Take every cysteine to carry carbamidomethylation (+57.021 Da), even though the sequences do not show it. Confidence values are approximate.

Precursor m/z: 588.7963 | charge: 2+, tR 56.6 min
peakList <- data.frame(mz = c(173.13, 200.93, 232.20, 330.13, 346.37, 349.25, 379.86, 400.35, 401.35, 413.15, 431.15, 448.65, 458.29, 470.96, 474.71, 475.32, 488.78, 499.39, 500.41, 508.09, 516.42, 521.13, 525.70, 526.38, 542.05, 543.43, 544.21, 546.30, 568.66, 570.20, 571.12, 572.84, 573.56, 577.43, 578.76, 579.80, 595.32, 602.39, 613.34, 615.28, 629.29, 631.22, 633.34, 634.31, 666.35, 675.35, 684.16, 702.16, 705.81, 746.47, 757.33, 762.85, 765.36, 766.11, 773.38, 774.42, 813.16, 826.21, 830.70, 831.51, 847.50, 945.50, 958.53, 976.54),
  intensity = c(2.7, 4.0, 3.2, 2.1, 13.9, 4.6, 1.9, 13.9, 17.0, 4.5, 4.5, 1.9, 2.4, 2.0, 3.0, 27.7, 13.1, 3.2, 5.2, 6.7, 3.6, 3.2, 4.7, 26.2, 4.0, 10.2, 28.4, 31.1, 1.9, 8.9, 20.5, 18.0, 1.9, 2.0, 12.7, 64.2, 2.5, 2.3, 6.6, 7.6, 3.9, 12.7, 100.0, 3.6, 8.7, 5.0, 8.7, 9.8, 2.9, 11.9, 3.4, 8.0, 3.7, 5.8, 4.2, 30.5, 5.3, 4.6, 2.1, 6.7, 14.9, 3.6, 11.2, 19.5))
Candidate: SIETLSAENGR
Conf.: 99%
Formula: C47H81N15O20; Calculated mass: 1175.5782 Da; Bond coverage: 8 of 10; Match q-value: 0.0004; Order taken from the database: S1-I2, G10-R11
Identified fragments: 173.13 is a(2); 232.20 is y(2); 330.13 is b(3); 346.37 is y(3); 431.15 is b(4); 458.29 is y(4)-NH3; 475.32 is y(4); 488.78 is y(9)²⁺; 526.38 is b(5)-H2O; 544.21 is b(5); 546.30 is y(5); 579.80 is precursor-H2O²⁺; 613.34 is b(6)-H2O; 615.28 is y(6)-H2O; 633.34 is y(6); 634.31 is y(6)+i; 746.47 is y(7); 831.51 is b(8); 847.50 is y(8); 945.50 is b(9); 958.53 is y(9)-H2O; 976.54 is y(9)

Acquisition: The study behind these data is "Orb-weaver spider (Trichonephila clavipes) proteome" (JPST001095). The sample was sourced from Trichonephila clavipes. Recorded for this sample: material: dragline silk. Digestion protease: trypsin. MS instrument: LTQ Orbitrap. Fragment m/z values are accurate only to about 0.5.